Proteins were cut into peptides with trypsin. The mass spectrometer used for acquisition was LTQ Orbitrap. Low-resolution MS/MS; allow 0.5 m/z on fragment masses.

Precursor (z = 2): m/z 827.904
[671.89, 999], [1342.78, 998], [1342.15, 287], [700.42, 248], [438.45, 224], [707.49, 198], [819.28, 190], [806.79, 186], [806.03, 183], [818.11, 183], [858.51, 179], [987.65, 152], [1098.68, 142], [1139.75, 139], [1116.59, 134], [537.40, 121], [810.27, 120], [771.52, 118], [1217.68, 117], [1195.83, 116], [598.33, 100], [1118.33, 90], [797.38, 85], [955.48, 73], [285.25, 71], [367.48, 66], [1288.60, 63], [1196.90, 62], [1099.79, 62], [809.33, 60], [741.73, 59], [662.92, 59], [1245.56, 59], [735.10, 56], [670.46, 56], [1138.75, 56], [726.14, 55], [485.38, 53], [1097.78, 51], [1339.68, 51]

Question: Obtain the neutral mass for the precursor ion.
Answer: (m/z − 1.00728) × 2 = 1653.793 Da.

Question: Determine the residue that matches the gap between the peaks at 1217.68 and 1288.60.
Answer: The spacing of 70.92 matches alanine (A), whose residue mass is 71.04.

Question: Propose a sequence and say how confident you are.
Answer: LGAAPEEESAYVAGER[Label:13C(6)], probability 99%

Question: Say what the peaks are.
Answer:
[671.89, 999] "y12^2", [1342.78, 998] "y12", [1342.15, 287] "?", [700.42, 248] "y6", [438.45, 224] "y4", [707.49, 198] "y13^2", [819.28, 190] "precursor-H2O^2", [806.79, 186] "?", [806.03, 183] "?", [818.11, 183] "?", [858.51, 179] "y8", [987.65, 152] "y9", [1098.68, 142] "?", [1139.75, 139] "?", [1116.59, 134] "y10", [537.40, 121] "y5", [810.27, 120] "?", [771.52, 118] "y7", [1217.68, 117] "b12", [1195.83, 116] "?", [598.33, 100] "?", [1118.33, 90] "?", [797.38, 85] "b8", [955.48, 73] "b10", [285.25, 71] "a4", [367.48, 66] "?", [1288.60, 63] "b13", [1196.90, 62] "?", [1099.79, 62] "?", [809.33, 60] "?", [741.73, 59] "?", [662.92, 59] "y12-H2O^2", [1245.56, 59] "y11", [735.10, 56] "?", [670.46, 56] "?", [1138.75, 56] "?", [726.14, 55] "?", [485.38, 53] "y9-H2O^2", [1097.78, 51] "?", [1339.68, 51] "?"

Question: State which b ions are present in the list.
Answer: b8, b10, b12 and b13.

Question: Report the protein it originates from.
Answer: NSFL1 cofactor p47 (Nsfl1c, Q9CZ44), residues 157 to 172.

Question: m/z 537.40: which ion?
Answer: m/z 537.40 is assigned as y5, that is, the last 5 residues (VAGER), charge 1+.